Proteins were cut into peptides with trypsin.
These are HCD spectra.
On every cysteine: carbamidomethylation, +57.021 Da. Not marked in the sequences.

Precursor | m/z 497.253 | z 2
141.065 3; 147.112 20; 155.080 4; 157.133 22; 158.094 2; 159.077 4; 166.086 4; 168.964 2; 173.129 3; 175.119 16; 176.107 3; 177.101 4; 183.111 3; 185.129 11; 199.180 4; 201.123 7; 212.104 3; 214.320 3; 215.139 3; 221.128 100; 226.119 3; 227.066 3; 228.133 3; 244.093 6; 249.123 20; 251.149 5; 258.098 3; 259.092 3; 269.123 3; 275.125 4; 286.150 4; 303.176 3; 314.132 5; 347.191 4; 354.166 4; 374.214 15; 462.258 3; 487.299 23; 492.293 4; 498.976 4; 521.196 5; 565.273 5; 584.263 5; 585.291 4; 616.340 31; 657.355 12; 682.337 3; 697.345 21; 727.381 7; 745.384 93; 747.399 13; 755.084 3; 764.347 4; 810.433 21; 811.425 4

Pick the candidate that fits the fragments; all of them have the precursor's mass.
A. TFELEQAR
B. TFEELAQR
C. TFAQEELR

(B)

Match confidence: 99%
Peak annotations: [(221.128, "a_2+"), (745.384, "y_6+"), (616.340, "y_5+"), (487.299, "y_4+"), (157.133, "internal-LA-CO"), (249.123, "b_2+"), (175.119, "y_1+"), (374.214, "y_3+"), (185.129, "internal-LA"), (286.150, "y_2-NH3+"), (303.176, "y_2+"), (259.092, "internal-EE"), (158.094, "y_1-NH3+")]